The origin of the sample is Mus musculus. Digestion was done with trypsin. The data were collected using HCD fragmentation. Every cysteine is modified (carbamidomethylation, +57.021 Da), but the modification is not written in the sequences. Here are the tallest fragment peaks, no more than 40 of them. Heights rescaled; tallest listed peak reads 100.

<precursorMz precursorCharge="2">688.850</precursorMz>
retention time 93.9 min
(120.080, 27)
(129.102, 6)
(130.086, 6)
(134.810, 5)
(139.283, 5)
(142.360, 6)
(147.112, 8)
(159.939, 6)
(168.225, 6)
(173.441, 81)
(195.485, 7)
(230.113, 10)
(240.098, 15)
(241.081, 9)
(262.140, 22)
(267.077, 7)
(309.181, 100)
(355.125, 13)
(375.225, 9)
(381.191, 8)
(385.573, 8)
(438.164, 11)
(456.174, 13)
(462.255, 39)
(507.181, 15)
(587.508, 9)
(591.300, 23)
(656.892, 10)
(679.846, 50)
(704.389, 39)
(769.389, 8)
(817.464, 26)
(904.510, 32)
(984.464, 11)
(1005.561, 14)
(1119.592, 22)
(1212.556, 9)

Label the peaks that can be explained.
129.10 is y1-H2O, 130.09 is y1-NH3, 147.11 is y1, 230.11 is a2, 240.10 is b2-H2O, 241.08 is b2-NH3, 262.14 is y2, 355.13 is b3-NH3, 375.23 is y3, 456.17 is b4-NH3, 462.26 is y4, 591.30 is y5, 679.85 is precursor-H2O++, 704.39 is y6, 817.46 is y7, 904.51 is y8, 984.46 is b9-H2O, 1005.56 is y9, 1119.59 is y10, 1212.56 is b11-H2O

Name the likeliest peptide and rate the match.
#1 QENTSLLESLDK (confidence 0.99)